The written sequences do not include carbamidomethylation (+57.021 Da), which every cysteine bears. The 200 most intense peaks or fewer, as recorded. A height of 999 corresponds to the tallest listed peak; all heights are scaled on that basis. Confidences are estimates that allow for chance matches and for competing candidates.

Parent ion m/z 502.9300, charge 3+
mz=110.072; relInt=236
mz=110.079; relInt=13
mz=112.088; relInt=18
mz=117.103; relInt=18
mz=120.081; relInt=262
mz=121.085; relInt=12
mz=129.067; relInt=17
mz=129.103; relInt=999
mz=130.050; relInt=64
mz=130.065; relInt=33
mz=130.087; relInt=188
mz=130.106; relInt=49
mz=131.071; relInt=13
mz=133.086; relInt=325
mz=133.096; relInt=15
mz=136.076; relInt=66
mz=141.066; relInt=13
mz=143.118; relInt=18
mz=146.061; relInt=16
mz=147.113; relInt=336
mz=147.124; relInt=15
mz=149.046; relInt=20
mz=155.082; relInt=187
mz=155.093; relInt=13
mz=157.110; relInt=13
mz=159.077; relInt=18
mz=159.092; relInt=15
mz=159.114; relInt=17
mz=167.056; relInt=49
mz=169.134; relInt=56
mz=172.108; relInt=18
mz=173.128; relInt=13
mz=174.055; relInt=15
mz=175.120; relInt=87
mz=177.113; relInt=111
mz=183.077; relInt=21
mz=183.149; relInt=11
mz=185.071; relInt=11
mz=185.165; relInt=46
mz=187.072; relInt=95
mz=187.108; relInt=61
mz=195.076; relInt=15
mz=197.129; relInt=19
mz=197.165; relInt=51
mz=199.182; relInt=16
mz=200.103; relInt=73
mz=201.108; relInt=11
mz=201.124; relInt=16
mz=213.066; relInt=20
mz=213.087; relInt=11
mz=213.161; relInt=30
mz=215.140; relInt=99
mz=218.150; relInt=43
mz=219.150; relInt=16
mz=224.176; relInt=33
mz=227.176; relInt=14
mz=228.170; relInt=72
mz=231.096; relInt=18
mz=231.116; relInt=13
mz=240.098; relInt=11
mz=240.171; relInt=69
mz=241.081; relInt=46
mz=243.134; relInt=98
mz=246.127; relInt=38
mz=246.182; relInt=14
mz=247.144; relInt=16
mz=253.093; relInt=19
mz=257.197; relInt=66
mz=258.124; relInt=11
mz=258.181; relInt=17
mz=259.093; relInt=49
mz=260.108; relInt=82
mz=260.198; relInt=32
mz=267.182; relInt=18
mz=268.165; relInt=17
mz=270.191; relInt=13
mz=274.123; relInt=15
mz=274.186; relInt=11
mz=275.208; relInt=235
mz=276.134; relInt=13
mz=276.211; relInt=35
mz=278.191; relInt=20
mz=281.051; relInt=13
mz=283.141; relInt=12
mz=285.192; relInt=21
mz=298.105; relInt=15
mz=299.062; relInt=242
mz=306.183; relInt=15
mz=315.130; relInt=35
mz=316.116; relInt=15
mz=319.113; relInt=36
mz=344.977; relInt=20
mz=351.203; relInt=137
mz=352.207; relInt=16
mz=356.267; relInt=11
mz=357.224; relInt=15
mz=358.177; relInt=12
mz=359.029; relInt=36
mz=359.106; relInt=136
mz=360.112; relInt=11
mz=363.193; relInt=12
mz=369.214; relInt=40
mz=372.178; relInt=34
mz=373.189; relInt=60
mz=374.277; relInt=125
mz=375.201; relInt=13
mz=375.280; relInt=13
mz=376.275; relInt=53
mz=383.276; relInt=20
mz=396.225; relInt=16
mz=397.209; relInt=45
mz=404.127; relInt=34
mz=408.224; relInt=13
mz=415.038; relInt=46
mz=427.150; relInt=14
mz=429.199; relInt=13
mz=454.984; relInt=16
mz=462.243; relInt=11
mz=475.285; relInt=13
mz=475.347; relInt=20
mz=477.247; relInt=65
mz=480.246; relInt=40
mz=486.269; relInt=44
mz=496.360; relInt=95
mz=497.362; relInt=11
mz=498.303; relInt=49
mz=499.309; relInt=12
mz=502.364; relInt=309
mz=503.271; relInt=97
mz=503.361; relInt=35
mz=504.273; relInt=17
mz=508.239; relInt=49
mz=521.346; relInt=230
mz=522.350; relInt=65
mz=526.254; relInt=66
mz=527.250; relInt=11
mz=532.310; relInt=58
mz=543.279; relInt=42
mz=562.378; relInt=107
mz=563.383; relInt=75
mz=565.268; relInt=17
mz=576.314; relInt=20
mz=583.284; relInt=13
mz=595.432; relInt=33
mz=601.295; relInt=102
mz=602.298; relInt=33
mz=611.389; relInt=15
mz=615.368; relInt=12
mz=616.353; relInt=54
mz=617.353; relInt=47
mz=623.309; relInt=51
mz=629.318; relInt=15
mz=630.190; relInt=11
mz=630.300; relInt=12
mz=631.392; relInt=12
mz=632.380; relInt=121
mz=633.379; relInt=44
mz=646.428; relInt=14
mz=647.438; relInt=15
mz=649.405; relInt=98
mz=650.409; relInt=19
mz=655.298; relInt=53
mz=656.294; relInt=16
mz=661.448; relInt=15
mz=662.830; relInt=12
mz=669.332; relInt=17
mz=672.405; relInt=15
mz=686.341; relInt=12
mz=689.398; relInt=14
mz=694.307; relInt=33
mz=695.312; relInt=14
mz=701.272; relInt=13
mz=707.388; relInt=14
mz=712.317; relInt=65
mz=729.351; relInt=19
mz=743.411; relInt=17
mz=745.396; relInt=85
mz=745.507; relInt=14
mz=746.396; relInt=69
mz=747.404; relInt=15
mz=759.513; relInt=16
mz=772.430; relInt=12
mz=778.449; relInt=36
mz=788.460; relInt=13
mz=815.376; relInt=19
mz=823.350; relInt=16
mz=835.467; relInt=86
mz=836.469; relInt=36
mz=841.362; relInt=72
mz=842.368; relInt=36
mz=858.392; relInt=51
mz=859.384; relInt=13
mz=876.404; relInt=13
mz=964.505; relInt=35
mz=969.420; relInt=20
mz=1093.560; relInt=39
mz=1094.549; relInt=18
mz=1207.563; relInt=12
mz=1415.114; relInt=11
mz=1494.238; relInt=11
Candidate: (carb)-KLEEEGEQFVKK [90%]
Chemical formula: C66H107N17O23 | Theoretical neutral mass: 1505.7726 Da | Protein: Sterol carrier protein 2 (SCP2, P22307) | Location: 443-454
Annotated peaks:
120.081 → F immonium
121.085 → F immonium isotope
129.103 → y1-H2O
130.087 → y1-NH3
147.113 → y1
172.108 → b1
257.197 → a2
258.181 → y2-NH3
267.182 → b2-H2O
268.165 → b2-NH3
275.208 → y2
276.211 → y2 isotope
285.192 → b2
298.105 → internal-EEG-H2O
315.130 → internal-GEQ
316.116 → internal-EEG
356.267 → y3-H2O
372.178 → internal-LEE
374.277 → y3
375.201 → internal-QFV
375.280 → y3 isotope
396.225 → b3-H2O
397.209 → b3-NH3
521.346 → y4
522.350 → y4 isotope
526.254 → b4-NH3
543.279 → b4
632.380 → y5-NH3
633.379 → y5-NH3 isotope
649.405 → y5
650.409 → y5 isotope
655.298 → b5-NH3
712.317 → b6-NH3
729.351 → b6
778.449 → y6
835.467 → y7
836.469 → y7 isotope
841.362 → b7-NH3
842.368 → b7-NH3 isotope
858.392 → b7
964.505 → y8
969.420 → b8-NH3
1093.560 → y9

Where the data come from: Origin (species): Homo sapiens. Digestion protease: trypsin. Fragmentation type: HCD.